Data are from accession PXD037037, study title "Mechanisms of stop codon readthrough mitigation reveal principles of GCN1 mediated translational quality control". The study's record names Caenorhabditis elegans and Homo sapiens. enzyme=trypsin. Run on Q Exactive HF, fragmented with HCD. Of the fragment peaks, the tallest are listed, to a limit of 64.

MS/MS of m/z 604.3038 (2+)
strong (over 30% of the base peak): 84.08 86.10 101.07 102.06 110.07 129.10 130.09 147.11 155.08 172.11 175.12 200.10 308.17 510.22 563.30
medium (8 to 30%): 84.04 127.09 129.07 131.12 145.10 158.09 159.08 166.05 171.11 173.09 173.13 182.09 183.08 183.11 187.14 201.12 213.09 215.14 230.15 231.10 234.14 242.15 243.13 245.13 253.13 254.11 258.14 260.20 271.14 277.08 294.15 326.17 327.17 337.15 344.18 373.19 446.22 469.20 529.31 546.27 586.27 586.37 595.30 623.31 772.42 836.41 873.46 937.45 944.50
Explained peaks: 147.11 [y1 +K], 294.15 [y2 +M(+15.99)], 510.22 [y4 +SE], 623.31 [y5 +I], 836.41 [y8 +GGV], 200.10 [b2 +QA], 271.14 [b3 +A], 129.10 [y1-H2O], 130.09 [y1-NH3], 230.15 [y2-CH4SO], 772.42 [y8-CH4SO], 182.09 [b2-H2O], 183.08 [b2-NH3], 253.13 [b3-H2O], 254.11 [b3-NH3], 469.20 [b6-NH3], 101.07 [a1], 172.11 [a2], 595.30 [precursor-H2O++], 84.04 [Imm-E-H2O], 84.08 [Imm-K-NH3], 86.10 [Imm-L/I], 102.06 [Imm-E]
Peptide: QAATGGVISEM(+15.99)K
Certainty: 0.99
Alternative assignments: none found
Mods: oxidation on M11 | Molecular formula: C49H86N14O19S | Theoretical neutral mass: 1206.5914 Da | Bond coverage: 7 of 11 | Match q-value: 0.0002 | Source protein: Ribosome biogenesis protein NOP53 (Y39B6A.33, Q9NEU5) | Protein positions: 39-50 | Taxon: Caenorhabditis elegans | Neutral mass: 1206.593 Da